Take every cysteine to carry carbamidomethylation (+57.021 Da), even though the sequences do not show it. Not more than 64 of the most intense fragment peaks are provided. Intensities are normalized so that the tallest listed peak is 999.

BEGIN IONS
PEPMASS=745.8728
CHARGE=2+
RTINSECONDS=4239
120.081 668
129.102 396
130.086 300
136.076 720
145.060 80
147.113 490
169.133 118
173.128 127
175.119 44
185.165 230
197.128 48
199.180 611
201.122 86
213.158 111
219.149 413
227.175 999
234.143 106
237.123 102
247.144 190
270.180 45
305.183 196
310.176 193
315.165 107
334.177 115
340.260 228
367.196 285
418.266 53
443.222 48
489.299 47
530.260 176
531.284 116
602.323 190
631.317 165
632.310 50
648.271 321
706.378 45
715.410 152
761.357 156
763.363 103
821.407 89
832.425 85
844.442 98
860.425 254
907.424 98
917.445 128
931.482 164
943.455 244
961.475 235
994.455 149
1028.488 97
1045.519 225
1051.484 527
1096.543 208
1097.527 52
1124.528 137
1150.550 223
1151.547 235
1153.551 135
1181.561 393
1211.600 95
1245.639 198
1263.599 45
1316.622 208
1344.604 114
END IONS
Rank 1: FGGRDDLVTYGYK (0.90)
Formula: C68H99N17O21
Precursor error: +7.3 ppm
Intensity explained: 45%
Backbone bonds with an ion: 7 of 12
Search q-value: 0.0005
Source protein: Uncharacterized protein (MEDL_47722, A0A8S3TN38)
Taxon: Mytilus edulis
Neutral mass: 1489.731 Da
Residues the ladder does not order: F1-D6
Fragment ions: 136.076: imm(Y); 120.081: imm(F); 147.113: y1; 129.102: y1-H2O; 1181.561: b11; 648.271: b6; 130.086: y1-NH3; 367.196: y3; 860.425: b8; 943.455: b9-H2O; 961.475: b9; 1316.622: a12; 1096.543: a10; 310.176: y2; 530.260: y4; 631.317: y5; 761.357: b7; 1124.528: b10; 1344.604: b12; 1211.600: y10-H2O; 832.425: a8
Probably co-isolated: FVSLNSEIAAQNAK (2+, m/z 746.40): 247.144: b2; 334.177: b3; 531.284: y5; 602.323: y6; 715.410: y7; 931.482: y9; 1045.519: y10; 1245.639: y12

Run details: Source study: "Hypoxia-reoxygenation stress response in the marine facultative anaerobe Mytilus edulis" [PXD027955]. Biological source: Mytilus edulis. Sample details: material: digestive gland mitochondria; extract: phosphoprotein enrichment; treatment: normoxic control. The protein sample was treated with trypsin for digestion. Run on Q Exactive.